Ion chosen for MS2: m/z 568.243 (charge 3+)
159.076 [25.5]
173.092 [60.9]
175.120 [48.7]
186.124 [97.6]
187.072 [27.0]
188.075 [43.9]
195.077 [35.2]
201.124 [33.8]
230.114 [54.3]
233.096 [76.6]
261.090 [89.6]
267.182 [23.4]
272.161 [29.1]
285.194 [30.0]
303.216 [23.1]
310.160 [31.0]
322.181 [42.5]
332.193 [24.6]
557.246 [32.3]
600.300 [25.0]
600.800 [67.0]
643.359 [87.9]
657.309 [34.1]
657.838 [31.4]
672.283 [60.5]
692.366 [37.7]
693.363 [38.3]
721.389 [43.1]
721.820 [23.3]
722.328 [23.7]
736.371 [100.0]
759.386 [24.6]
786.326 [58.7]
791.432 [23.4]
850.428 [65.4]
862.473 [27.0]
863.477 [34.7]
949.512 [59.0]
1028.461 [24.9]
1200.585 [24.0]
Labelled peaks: 786.326 -> y6 | 1028.461 -> y8 +EI | 672.283 -> y11^2+ +GEE | 721.820 -> y12^2+ +V | 261.090 -> b2 +ME | 233.096 -> a2 | 722.328 -> y12^2+ isotope
Shortlist:
#1 MEVGEEEIEHDEEK (90%)
Modifications: none | Theoretical neutral mass: 1701.7040 Da | Share of listed intensity explained: 21% | Backbone bonds with an ion: 4 of 13 | Neutral mass: 1701.707 Da | Order not shown by the fragments: M1-E2, G4-E6, E7-I8, E9-K14

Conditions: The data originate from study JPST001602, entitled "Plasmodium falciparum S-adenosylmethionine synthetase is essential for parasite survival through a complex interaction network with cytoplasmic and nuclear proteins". Experimental condition: organism: Plasmodium falciparum; strain: NF54; extract: streptavidin pull-down of biotinylated proteins; method: nanoLC-MS/MS Orbitrap Exploris 480 DDA positive mode. The proteins had been digested by trypsin. Fragmented using HCD.